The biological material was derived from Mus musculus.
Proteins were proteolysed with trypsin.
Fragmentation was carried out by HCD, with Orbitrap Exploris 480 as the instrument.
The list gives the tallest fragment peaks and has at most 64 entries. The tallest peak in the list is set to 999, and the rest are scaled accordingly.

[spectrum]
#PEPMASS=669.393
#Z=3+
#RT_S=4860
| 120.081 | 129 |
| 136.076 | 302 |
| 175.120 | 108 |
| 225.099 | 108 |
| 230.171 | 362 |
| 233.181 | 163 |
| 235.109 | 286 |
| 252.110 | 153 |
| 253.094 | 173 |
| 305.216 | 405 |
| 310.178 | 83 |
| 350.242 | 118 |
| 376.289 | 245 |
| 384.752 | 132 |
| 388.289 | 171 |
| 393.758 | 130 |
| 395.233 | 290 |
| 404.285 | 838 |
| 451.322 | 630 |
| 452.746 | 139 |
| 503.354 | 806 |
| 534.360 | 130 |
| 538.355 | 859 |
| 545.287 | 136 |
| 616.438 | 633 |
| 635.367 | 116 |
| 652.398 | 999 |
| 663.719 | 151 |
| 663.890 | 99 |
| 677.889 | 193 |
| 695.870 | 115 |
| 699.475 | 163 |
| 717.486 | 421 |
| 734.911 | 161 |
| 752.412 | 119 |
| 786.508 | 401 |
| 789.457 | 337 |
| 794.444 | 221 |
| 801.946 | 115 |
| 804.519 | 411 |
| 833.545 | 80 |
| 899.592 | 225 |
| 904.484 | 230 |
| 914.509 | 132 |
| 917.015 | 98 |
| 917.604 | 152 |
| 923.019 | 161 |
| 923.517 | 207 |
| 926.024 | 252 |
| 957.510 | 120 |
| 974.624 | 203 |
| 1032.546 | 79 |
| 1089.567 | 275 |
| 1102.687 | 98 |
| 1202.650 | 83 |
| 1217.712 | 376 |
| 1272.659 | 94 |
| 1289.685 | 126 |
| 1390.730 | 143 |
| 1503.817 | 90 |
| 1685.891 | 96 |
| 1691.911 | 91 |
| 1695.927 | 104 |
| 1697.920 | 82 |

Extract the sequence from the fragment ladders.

The 3+ precursor at m/z 669.393 corresponds to a neutral mass of 2005.157 Da.

For the y series, read from the C-terminus and start from water plus a proton (19.018):
y1 451.322: +432.304 = K(+304.21)
y2 538.355: +87.033 = S
y3 652.398: +114.043 = N
y4 789.457: +137.059 = H
y5 904.484: +115.027 = D
y6 1032.546: +128.062 = Q
y7 1089.567: +57.021 = G
y8 1202.650: +113.083 = L/I
y9 1289.685: +87.035 = S
y10 1390.730: +101.045 = T
y11 1503.817: +113.087 = L/I
Spacing between the final y ion and MH+: 502.35 = maybe V + V, after taking off the terminal +304.21

b ions read from the N-terminal end; the starting point is a proton (1.007):
b1 404.285: +403.278 = V with the terminal +304.21
b2 503.354: +99.069 = V
b3 616.438: +113.084 = L/I
b4 717.486: +101.048 = T
b5 804.519: +87.033 = S
b6 917.604: +113.085 = L/I
b7 974.624: +57.020 = G
b8 1102.687: +128.063 = Q
b9 1217.712: +115.025 = D

Match: (tmtpro)-VVLTSLGQDHNSK(tmtpro), calculated mass 2005.145 Da. The ladders do not distinguish L from I.

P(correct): 99%
Assignments: int DH-CO at 225.099, int HN at 252.110, int DH at 253.094, cleaved tag at 305.216, a1 at 376.289, y4++ at 395.233, b1 at 404.285, y1 at 451.322, y5++ at 452.746, b2 at 503.354, y2 at 538.355, y7++ at 545.287, b3 at 616.438, y3-NH3 at 635.367, y3 at 652.398, prec-NH3+++ at 663.719, b10++ at 677.889, y10++ at 695.870, b4-H2O at 699.475, b4 at 717.486, b11++ at 734.911, y11++ at 752.412, b5-H2O at 786.508, y4 at 789.457, y12++ at 801.946, b5 at 804.519, b6-H2O at 899.592, y5 at 904.484, b6 at 917.604, b7 at 974.624, y6 at 1032.546, y7 at 1089.567, b8 at 1102.687, y8 at 1202.650, b9 at 1217.712, y9-NH3 at 1272.659, y9 at 1289.685, y10 at 1390.730, y11 at 1503.817